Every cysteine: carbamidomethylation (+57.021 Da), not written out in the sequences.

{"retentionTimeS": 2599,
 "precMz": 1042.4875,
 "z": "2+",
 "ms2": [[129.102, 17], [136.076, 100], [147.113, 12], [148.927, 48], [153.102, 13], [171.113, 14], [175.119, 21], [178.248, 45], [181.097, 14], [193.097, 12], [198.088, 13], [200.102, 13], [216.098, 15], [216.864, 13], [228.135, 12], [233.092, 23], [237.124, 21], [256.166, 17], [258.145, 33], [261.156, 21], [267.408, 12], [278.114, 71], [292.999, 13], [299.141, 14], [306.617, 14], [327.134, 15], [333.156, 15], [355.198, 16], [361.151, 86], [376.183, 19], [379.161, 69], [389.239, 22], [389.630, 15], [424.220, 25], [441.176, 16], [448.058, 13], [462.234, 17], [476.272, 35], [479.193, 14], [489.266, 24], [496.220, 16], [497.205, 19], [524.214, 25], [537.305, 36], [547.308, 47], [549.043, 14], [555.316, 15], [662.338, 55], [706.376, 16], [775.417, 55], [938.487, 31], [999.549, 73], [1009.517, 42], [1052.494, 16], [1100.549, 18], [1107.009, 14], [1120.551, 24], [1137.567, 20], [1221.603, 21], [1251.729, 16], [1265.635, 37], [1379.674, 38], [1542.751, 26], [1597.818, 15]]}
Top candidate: YNTYYNGAQAYIDASLEK
P(correct): 99%
Next best: none close
Elemental formula: C94H134N22O32
Precursor mass error: +3.4 ppm
Backbone bonds with an ion: 14 of 17
Assignments: y1 (147.113), y3 (389.239), y4 (476.272), y5 (547.308), y6 (662.338), y7 (775.417), y8 (938.487), y9 (1009.517), y10 (1137.567), y12 (1265.635), y13 (1379.674), y14 (1542.751), b2 (278.114), b3 (379.161), y1-H2O (129.102), y2-H2O (258.145), y10-NH3 (1120.551), b3-H2O (361.151), b4-H2O (524.214), int(NT-H2O) (198.088), int(AQ) (200.102), int(NT) (216.098), int(YY-CO) (299.141), int(YY) (327.134), int(YYN) (441.176), Y immonium (136.076)

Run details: The biological material was derived from Prevotella intermedia ATCC 25611 = DSM 20706. Conditions of this sample: strain: ATCC 25611. Cleavage enzyme: trypsin. Spectrometer: Orbitrap Fusion Lumos.